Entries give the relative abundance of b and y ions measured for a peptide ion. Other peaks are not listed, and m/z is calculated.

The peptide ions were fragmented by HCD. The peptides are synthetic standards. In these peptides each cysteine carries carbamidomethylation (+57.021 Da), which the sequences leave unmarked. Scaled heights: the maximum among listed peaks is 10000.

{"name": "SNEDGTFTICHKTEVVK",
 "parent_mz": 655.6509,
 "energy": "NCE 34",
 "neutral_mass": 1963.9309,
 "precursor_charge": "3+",
 "msms": [[147.113, 9102, "y1"], [173.128, 1500, "y3 2+"], [202.082, 10000, "b2"], [246.181, 5200, "y2"], [331.125, 1899, "b3"], [345.250, 1801, "y3"], [446.152, 1000, "b4"], [500.766, 3000, "y8 2+"], [557.308, 1801, "y9 2+"], [575.340, 2900, "y5"], [607.832, 5698, "y10 2+"], [681.366, 6401, "y11 2+"], [703.435, 2600, "y6"], [731.890, 1899, "y12 2+"], [760.401, 8799, "y13 2+"], [817.914, 3799, "y14 2+"], [840.494, 3101, "y7"], [882.435, 3301, "y15 2+"], [1000.524, 7798, "y8"], [1113.609, 3501, "y9"], [1214.656, 2500, "y10"]]}

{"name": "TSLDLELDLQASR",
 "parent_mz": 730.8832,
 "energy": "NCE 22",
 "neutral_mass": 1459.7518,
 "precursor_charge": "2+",
 "msms": [[175.119, 1000, "y1"], [189.087, 1500, "b2"], [262.151, 1899, "y2"], [302.171, 500, "b3"], [333.188, 3101, "y3"], [417.198, 3799, "b4"], [461.247, 3401, "y4"], [522.788, 300, "y9 2+"], [530.282, 2800, "b5"], [574.331, 2400, "y5"], [580.301, 100, "y10 2+"], [636.843, 3601, "y11 2+"], [659.325, 3899, "b6"], [680.359, 300, "y12 2+"], [689.358, 6899, "y6"], [772.409, 2200, "b7"], [802.442, 8999, "y7"], [887.436, 1600, "b8"], [931.484, 10000, "y8"], [1000.520, 1300, "b9"], [1044.568, 3899, "y9"], [1128.578, 1200, "b10"], [1159.595, 4600, "y10"], [1199.615, 900, "b11"], [1272.679, 1200, "y11"], [1286.647, 200, "b12"]]}

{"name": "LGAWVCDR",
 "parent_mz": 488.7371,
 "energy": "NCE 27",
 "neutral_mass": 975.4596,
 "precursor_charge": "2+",
 "msms": [[171.113, 5884, "b2"], [175.119, 2059, "y1"], [242.150, 2646, "b3"], [290.146, 294, "y2"], [368.166, 2059, "y5 2+"], [403.684, 883, "y6 2+"], [428.229, 1177, "b4"], [450.177, 5586, "y3"], [527.298, 588, "b5"], [549.245, 10000, "y4"], [735.324, 5884, "y5"], [806.361, 2942, "y6"], [863.383, 5586, "y7"]]}